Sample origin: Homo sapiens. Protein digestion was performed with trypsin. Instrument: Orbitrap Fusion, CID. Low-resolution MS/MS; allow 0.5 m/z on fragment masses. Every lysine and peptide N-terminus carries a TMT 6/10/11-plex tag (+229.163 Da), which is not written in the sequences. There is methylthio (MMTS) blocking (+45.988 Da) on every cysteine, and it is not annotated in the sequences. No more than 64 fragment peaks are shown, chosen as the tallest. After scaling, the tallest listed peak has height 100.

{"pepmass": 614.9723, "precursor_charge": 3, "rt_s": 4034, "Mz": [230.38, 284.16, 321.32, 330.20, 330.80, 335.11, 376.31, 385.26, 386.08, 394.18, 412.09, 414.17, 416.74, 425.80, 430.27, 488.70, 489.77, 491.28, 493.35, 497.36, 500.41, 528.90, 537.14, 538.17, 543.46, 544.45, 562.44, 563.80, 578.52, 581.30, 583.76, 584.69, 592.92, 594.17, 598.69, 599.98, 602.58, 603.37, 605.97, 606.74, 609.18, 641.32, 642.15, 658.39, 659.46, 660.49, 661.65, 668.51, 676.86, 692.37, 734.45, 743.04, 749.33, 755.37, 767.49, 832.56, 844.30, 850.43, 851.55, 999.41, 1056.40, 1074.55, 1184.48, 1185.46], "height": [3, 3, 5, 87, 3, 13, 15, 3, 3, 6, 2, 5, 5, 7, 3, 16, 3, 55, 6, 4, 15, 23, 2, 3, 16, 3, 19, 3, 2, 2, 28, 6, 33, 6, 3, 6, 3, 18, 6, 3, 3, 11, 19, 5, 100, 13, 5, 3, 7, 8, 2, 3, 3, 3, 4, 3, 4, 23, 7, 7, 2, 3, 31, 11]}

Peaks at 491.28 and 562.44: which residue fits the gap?
The spacing of 71.16 matches alanine (A), whose residue mass is 71.04.

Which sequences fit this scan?
* TVLCGTCGQPADK, probability 99%

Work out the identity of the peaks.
{"659.46": "y4+", "330.20": "y4++", "491.28": "y2+", "592.92": "b9++", "1184.48": "b9+", "583.76": "b9-H2O++", "850.43": "b6+", "528.90": "b8++", "562.44": "y3+", "543.46": "b3+", "488.70": "y7-NH3++ or y7-H2O++", "500.41": "b7++", "376.31": "y1+", "660.49": "y4+ isotope", "1185.46": "b9+ isotope", "641.32": "b10++ or y4-H2O+", "692.37": "b4+", "425.80": "b6++", "999.41": "b7+", "851.55": "b6+ isotope", "676.86": "b11++", "394.18": "y5++", "416.74": "b6-H2O++", "497.36": "y7++", "544.45": "b3+ isotope", "430.27": "b2+", "749.33": "b5+", "1056.40": "b8+", "734.45": "b12++"}

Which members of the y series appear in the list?
y1, y2, y3, y4, y5 and y7.

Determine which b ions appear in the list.
b2, b3, b4, b5, b6, b7, b8, b9, b11 and b12.